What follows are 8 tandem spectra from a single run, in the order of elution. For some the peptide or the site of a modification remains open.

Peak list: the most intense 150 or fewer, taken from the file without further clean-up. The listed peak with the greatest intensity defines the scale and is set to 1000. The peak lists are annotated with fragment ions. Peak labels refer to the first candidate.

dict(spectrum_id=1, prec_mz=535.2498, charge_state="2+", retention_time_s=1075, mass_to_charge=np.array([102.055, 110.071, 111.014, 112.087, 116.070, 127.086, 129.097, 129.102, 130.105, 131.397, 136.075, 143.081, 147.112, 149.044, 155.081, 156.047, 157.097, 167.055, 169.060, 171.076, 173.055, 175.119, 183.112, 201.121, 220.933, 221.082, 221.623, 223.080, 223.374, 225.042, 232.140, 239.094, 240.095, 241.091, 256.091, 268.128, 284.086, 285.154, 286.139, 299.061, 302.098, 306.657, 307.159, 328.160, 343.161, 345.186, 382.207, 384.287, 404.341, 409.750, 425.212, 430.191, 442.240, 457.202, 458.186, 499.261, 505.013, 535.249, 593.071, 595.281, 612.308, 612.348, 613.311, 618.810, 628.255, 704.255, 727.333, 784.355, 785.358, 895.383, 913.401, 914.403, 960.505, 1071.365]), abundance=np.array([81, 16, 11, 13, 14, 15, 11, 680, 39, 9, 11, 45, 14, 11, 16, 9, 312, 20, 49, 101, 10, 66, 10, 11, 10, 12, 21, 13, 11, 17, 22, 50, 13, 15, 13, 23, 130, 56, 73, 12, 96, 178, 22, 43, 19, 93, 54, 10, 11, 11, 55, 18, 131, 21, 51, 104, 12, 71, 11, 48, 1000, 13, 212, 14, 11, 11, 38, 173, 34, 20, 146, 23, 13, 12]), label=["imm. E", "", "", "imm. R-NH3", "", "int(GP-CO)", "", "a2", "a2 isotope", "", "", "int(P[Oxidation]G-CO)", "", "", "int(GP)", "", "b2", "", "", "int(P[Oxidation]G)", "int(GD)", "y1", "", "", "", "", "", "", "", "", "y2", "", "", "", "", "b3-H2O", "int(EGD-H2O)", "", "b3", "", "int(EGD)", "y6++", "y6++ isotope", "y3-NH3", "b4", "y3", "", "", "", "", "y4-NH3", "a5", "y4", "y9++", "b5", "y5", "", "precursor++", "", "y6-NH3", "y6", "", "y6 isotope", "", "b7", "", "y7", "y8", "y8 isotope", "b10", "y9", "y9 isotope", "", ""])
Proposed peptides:
* GVEGDP[Oxidation]GPP[Oxidation]GR 75%
Observed mass: 1068.485 Da

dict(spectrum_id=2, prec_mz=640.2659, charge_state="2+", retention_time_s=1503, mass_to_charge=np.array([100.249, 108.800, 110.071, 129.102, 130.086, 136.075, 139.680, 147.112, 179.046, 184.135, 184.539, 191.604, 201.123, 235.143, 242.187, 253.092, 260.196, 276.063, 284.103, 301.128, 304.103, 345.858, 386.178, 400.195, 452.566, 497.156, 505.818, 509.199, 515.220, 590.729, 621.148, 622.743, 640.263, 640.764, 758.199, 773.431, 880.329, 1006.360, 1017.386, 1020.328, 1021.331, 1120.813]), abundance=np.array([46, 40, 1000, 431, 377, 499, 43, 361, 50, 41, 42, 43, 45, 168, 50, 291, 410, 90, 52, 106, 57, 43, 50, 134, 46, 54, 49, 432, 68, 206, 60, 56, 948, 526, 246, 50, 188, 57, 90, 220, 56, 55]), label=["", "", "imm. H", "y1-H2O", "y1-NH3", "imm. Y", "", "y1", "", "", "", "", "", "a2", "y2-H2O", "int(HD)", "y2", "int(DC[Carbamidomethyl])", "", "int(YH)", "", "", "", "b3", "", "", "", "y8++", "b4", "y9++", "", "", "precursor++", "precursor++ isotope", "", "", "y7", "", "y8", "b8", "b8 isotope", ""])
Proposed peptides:
* VYHDC[Carbamidomethyl]DDN[Deamidated]LK 99%
PTMs: carbamidomethylation on C5 and deamidation on N8 | Chemical formula: C53H78N14O21S | Monoisotopic mass: 1278.5187 Da | Precursor mass error: -1.1 ppm | Bonds covered: 6 of 9 | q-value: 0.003 | Observed mass: 1278.517 Da

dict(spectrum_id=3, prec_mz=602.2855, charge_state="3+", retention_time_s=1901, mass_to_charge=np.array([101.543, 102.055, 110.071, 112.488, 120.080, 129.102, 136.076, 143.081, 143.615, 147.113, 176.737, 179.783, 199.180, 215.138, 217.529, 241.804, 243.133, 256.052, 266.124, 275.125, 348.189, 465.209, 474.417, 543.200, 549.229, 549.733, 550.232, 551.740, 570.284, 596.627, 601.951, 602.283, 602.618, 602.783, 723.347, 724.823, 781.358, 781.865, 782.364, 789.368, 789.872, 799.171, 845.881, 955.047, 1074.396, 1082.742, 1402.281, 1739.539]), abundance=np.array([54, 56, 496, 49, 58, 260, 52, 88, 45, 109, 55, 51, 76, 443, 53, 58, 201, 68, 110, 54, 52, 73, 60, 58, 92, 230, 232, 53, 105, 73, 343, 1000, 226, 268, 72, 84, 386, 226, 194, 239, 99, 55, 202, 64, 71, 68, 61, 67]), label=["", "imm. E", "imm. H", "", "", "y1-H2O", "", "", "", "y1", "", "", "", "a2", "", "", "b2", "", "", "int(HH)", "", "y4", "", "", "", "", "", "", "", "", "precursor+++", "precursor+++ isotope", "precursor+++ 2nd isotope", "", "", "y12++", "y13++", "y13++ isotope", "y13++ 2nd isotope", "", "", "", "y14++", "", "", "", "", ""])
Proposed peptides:
* IELENLHHTDHSAC[Carbamidomethyl]K with an M+1 precursor 85%
PTMs: carbamidomethylation on C14 | Chemical formula: C75H118N24O26S | Monoisotopic mass: 1802.8370 Da | Bonds covered: 5 of 14 | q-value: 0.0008 | Observed mass: 1803.835 Da (M+1 peak)

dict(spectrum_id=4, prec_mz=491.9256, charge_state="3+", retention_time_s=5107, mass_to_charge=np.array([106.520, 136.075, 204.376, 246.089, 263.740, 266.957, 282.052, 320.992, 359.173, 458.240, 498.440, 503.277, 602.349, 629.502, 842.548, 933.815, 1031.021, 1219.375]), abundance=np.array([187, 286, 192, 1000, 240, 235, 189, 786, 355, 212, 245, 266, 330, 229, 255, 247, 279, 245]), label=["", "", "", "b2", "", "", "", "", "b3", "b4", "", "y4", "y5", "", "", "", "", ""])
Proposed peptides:
* MNIVVEDAVENLK 90%
PTMs: none | Chemical formula: C63H108N16O22S | Monoisotopic mass: 1472.7545 Da | Precursor mass error: +0.3 ppm | Bonds covered: 5 of 12 | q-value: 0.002 | Observed mass: 1472.755 Da

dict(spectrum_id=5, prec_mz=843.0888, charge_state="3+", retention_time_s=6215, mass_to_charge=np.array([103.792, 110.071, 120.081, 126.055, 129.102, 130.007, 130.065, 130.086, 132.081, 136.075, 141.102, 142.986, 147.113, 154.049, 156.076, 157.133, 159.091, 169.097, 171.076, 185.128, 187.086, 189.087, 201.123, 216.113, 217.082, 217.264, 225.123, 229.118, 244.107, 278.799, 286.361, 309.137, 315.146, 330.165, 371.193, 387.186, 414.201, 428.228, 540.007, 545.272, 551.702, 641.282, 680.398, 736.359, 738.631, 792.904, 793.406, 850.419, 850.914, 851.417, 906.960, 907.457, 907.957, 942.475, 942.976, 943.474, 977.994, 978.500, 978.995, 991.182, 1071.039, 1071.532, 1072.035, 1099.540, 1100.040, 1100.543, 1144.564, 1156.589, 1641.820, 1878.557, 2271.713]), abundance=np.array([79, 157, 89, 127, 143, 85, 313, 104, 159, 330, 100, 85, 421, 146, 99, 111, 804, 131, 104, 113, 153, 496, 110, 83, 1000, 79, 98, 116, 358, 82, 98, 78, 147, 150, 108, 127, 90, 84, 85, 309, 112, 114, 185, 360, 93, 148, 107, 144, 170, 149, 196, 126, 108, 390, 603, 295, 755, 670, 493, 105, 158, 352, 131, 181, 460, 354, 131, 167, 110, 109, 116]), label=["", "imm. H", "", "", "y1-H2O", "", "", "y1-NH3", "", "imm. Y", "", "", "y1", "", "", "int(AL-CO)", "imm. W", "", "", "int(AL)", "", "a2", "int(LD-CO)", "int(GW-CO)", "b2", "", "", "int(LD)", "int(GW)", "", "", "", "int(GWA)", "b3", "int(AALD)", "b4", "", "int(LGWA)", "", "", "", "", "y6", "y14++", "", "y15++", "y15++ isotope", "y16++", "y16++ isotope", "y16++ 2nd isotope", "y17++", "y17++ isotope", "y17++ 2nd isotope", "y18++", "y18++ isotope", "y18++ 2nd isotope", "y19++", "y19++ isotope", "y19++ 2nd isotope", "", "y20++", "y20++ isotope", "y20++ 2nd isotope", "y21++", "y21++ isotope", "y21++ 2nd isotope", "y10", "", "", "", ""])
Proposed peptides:
* SELGWAALDIGGVNPDHN[Deamidated]GVYTLK 95%
PTMs: deamidation on N18 | Chemical formula: C113H171N29O37 | Monoisotopic mass: 2526.2391 Da | Precursor mass error: +2.2 ppm | Bonds covered: 12 of 23 | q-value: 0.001 | Observed mass: 2526.245 Da

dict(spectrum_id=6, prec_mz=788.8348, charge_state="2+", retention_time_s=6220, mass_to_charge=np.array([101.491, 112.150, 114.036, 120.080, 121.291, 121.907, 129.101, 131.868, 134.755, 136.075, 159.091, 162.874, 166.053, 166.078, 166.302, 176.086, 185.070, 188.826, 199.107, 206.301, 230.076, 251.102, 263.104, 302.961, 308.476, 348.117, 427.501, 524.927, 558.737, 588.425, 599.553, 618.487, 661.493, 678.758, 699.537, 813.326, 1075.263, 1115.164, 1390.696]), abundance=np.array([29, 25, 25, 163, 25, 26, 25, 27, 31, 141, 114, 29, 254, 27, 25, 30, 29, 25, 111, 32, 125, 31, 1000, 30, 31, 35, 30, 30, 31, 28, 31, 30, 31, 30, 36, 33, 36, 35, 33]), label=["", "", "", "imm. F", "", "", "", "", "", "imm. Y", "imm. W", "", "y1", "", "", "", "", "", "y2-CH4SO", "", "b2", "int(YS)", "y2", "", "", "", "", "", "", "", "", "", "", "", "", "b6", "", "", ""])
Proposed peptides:
* NDYSFWLSTAEPM[Oxidation] 20%
* NDYSFWLSTAEP[Oxidation]M 15%
Observed mass: 1575.655 Da

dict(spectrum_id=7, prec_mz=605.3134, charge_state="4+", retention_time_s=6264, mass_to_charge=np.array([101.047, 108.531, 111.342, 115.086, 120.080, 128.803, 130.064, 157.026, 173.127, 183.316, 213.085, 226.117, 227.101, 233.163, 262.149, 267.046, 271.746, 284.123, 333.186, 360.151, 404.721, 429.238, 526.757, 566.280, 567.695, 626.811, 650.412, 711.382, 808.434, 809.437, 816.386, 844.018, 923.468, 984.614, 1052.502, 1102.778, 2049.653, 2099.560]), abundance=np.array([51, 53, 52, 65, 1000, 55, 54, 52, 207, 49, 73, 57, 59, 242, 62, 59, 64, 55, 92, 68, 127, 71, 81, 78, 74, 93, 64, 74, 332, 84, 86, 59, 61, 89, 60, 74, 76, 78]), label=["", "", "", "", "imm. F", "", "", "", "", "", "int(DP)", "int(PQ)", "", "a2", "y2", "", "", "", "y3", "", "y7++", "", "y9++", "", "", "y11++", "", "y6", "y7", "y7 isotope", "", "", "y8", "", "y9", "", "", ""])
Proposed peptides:
* LFETALLSSGFSLEDPQLHASR 90%
PTMs: none | Chemical formula: C108H168N28O35 | Monoisotopic mass: 2417.2227 Da | Precursor mass error: +0.7 ppm | Bonds covered: 7 of 21 | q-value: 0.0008 | Observed mass: 2417.224 Da

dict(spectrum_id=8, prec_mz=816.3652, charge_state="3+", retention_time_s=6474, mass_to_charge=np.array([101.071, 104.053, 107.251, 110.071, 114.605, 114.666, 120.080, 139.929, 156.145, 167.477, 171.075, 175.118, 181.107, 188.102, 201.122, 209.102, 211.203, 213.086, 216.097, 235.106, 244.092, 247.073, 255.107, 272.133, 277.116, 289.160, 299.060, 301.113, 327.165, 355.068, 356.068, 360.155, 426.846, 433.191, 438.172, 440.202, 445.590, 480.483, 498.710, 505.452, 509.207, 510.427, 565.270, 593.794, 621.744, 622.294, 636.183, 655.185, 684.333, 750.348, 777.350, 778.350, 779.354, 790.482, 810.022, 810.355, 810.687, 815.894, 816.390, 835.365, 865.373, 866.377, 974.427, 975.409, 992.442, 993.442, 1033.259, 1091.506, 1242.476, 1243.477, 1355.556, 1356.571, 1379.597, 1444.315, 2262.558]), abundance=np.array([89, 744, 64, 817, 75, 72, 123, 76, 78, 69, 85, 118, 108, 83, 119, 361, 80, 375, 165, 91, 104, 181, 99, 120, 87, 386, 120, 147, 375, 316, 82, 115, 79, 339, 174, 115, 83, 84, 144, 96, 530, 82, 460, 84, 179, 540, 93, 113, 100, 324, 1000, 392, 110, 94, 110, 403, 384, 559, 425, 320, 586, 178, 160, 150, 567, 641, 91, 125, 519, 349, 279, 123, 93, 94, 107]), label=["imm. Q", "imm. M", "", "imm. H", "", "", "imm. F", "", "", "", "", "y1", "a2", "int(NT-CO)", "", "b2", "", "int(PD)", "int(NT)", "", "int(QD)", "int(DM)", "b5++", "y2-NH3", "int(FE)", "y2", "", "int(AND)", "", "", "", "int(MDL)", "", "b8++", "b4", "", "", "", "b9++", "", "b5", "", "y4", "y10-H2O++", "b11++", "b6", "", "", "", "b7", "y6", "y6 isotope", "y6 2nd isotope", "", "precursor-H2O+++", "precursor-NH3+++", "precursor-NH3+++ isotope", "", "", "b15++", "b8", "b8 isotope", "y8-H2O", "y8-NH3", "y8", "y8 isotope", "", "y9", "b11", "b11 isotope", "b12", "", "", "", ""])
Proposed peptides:
* HANDALQDMMDLVNTPDFENR with an M+1 precursor 99%
PTMs: none | Chemical formula: C101H156N30O37S2 | Monoisotopic mass: 2445.0689 Da | Bonds covered: 14 of 20 | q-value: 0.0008 | Observed mass: 2446.074 Da (M+1 peak)

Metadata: The specimen is from Brugia malayi. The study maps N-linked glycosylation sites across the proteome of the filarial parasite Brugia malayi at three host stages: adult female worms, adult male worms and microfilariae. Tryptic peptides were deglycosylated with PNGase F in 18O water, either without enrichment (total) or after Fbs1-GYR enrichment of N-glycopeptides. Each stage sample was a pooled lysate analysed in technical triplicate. The sample: material: whole worms; time: adult female; treatment: PNGase F deglycosylation in 18O water; extract: total tryptic peptides (no enrichment). Digestion enzyme: trypsin. Acquisition: HCD on Q Exactive.